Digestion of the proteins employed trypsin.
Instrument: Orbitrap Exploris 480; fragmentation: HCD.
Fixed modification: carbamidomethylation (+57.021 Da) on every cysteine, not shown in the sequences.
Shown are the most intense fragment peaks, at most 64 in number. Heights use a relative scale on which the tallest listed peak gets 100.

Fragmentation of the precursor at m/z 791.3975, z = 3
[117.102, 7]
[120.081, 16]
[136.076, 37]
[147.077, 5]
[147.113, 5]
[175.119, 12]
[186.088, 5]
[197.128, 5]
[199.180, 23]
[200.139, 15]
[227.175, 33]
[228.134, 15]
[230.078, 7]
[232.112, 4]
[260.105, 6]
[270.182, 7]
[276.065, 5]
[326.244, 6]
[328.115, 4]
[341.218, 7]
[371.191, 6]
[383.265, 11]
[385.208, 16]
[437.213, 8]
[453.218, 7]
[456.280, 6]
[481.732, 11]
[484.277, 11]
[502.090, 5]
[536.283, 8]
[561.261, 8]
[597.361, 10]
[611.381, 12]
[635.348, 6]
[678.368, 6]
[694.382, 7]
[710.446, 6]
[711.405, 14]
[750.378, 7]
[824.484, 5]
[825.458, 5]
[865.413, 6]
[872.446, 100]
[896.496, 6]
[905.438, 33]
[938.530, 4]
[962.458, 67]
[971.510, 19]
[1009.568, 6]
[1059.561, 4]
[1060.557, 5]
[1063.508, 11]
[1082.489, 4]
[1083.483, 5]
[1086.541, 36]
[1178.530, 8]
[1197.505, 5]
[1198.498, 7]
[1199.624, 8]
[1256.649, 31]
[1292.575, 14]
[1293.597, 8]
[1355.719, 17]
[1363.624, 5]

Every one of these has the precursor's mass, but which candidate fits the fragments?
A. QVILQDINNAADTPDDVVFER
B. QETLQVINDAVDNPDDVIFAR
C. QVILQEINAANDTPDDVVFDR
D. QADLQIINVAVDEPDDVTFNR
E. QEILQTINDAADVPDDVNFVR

Candidate C.

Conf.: 98%
Fragment assignments:
120.081	F immonium
175.119	y1
200.139	a2
228.134	b2
328.115	internal PDD
341.218	b3
371.191	internal LQE
437.213	y3
481.732	y8++
484.277	internal ILQE
536.283	y4
635.348	y5
694.382	b6-NH3
711.405	b6
750.378	y6
824.484	b7
865.413	y7
938.530	b8
962.458	y8
1009.568	b9
1063.508	y9
1178.530	y10
1292.575	y11
1363.624	y12
Apparently also in the isolation window: LIVGLDVPTIGEAER/2 at m/z 791.45, with b2 227.175, b3 326.244, b4 383.265, y5 561.261, b7 710.446, y8 872.446, y9 971.510, y10 1086.541, y11 1199.624, y12 1256.649, y13 1355.719